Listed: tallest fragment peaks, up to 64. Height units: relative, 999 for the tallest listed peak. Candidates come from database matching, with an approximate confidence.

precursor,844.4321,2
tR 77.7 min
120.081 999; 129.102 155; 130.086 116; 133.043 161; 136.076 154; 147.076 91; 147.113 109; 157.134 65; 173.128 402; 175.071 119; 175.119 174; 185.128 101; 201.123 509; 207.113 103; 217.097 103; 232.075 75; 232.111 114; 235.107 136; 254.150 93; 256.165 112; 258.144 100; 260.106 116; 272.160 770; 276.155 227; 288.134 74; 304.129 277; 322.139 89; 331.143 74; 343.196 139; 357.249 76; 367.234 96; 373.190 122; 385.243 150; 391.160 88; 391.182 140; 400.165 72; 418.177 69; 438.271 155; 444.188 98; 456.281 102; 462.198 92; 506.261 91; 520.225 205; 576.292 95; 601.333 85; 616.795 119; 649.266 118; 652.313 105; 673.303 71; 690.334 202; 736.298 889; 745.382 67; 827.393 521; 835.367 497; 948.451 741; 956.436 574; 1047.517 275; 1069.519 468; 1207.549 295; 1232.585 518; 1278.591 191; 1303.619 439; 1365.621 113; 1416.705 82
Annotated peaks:
175.119  y1
576.292  y4
690.334  y5
827.393  y6
956.436  y7
1069.519  y8
1232.585  y9
616.795  y9 2+
1303.619  y10
652.313  y10 2+
1416.705  y11
201.123  b2
272.160  b3
385.243  b4
456.281  b5
673.303  y5-NH3
254.150  b3-H2O
367.234  b4-H2O
438.271  b5-H2O
601.333  b6-H2O
173.128  a2
357.249  a4
157.134  internal LA-CO
185.128  internal LA
207.113  internal AY-CO
235.107  internal AY
256.165  internal ALA
133.043  immonium C(cam)
136.076  immonium Y
Suggested sequence: SLALAYIEHNC(+57.02)LQR, 0.99
Molecular formula: C73H118N22O22S
Precursor mass error: -0.9 ppm
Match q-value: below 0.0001

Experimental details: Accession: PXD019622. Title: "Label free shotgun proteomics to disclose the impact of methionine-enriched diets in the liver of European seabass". The biological source of the sample is Dicentrarchus labrax. Cleaved with trypsin. The instrument in this experiment was Q Exactive.